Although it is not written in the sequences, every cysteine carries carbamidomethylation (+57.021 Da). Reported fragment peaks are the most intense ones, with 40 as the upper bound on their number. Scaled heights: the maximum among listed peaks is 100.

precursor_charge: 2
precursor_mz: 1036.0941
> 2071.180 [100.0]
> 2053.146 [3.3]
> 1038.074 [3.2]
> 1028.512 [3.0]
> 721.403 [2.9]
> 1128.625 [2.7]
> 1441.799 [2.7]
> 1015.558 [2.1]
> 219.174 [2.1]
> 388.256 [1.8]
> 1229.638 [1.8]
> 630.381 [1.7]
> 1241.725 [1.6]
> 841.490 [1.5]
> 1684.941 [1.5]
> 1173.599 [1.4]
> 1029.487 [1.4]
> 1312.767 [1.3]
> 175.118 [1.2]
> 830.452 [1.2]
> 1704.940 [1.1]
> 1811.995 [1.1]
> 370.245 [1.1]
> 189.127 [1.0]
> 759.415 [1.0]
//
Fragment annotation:
- y3, 388.256
- y5, 630.381
- y6, 759.415
- y7, 830.452
- y14++, 841.490
- b8, 1015.558
- b9, 1128.625
- b10, 1241.725
- b11, 1312.767
- b12, 1441.799
- b12++, 721.403
- b15, 1811.995
- y3-H2O, 370.245
- precursor, 2071.180
Proposed peptide: FLEQQNK(me)ILLAELEQLK, probability 80%
Observed mass: 2070.174 Da

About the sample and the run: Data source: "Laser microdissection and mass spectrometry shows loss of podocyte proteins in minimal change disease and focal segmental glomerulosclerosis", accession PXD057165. The sample under study is from Homo sapiens. Experimental condition: material: kidney glomeruli (laser-microdissected, FFPE biopsy); clinical group: primary focal segmental glomerulosclerosis. Proteins were proteolysed with trypsin. The instrument was Q Exactive.